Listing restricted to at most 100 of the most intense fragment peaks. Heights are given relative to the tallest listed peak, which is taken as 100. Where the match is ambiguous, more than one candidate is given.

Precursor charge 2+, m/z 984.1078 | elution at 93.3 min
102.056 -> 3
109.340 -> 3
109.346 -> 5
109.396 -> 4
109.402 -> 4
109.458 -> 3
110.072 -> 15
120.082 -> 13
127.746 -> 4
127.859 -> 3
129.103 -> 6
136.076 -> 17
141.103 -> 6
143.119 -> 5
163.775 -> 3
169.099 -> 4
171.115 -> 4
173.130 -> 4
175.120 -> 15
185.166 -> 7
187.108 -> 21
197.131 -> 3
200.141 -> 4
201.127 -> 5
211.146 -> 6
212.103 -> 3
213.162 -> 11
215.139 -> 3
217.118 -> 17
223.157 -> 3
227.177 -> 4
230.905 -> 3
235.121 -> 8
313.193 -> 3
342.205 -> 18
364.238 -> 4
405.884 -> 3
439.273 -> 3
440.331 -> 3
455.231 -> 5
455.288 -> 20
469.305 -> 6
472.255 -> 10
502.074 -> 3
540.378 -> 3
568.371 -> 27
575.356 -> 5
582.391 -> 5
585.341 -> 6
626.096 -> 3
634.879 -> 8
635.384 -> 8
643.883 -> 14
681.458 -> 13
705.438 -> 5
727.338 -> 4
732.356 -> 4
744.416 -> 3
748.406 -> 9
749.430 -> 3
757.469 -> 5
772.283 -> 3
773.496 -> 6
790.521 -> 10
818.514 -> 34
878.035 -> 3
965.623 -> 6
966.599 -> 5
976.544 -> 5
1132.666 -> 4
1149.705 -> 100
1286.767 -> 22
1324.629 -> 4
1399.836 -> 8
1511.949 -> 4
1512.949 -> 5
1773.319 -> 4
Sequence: LVELLLHPSPSVLIPALR
Match confidence: confident
Other possibilities: none close
Monoisotopic mass: 1966.1979 Da
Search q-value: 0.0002
Neutral mass: 1966.201 Da
Order not shown by the fragments: L1-V2, P8-S9, P10-I14, P15-L17
Fragment matches: y1 = 175.120 | y9 = 965.623 | y11 = 1149.705 | y11++ = 575.356 | y12 = 1286.767 | y12++ = 643.883 | y13 = 1399.836 | y14 = 1512.949 | y16++ = 878.035 | b2 = 213.162 | b3 = 342.205 | b4 = 455.288 | b5 = 568.371 | b6 = 681.458 | b7 = 818.514 | b14 = 1511.949 | y4-NH3 = 439.273 | y11-NH3 = 1132.666 | y12-H2O++ = 634.879 | y12-NH3++ = 635.384 | a2 = 185.166 | a5 = 540.378 | a7 = 790.521 | internal PA-CO = 141.103 | internal PA = 169.099 | internal SV = 187.108 | internal IP = 211.146 | internal LL = 227.177 | internal HP = 235.121 | internal LLH = 364.238 | internal ELLL = 469.305 | E immonium = 102.056 | H immonium = 110.072

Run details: Species of origin: Marchantia polymorpha. Streptavidin or Myc-Trap pulldown, on-bead trypsin digestion, stage-tip desalting; nanoLC C18 (EASY-nLC) coupled to Q Exactive (Plus), DDA Top10/Top15 HCD. Cleaved with trypsin. The mass spectrometer used was Q Exactive, with HCD as the fragmentation method.